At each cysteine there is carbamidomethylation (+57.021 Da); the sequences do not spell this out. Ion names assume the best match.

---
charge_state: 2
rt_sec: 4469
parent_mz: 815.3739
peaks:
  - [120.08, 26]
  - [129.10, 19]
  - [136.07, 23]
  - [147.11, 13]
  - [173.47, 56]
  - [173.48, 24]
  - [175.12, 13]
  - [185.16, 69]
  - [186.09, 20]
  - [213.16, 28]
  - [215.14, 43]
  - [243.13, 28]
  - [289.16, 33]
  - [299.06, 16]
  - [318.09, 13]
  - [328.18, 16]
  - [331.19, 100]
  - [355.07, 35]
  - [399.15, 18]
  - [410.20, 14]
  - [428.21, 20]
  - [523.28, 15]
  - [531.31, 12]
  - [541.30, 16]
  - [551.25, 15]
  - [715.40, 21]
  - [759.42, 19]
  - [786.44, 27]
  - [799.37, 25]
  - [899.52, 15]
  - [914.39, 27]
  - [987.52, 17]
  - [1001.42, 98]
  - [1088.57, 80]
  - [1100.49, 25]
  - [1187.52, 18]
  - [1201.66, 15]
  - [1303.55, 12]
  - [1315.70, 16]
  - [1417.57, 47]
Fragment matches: y1 at 175.12, y2 at 289.16, y4 at 551.25, y6 at 799.37, y7 at 914.39, y8 at 1001.42, y9 at 1100.49, y10 at 1187.52, y12 at 1417.57, b2 at 213.16, b3 at 328.18, a2 at 185.16, int. DDS at 318.09, F immonium at 120.08
Likeliest peptide: LVDDSVSDTFFDNR
Est. probability: 99%
Molecular formula: C70H104N18O27; Theoretical neutral mass: 1628.7318 Da; Share of listed intensity explained: 39%; Cleavages seen: 10 of 13; Neutral mass: 1628.733 Da
Looks chimeric with: ELANITEVEVSIPSK, 2+, precursor 814.94. Ions: y1 at 147.11, b2 at 243.13, y3 at 331.19, b4 at 428.21, y5 at 531.31, y7 at 759.42, y9 at 987.52, y10 at 1088.57, y11 at 1201.66, y12 at 1315.70

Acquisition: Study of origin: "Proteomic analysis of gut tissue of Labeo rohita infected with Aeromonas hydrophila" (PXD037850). Sampled organism(s): Labeo rohita. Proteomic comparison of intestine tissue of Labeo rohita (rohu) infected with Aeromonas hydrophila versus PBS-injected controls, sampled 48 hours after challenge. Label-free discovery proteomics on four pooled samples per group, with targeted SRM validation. The digestion used trypsin. Fragmentation by HCD; spectra measured on Orbitrap Fusion.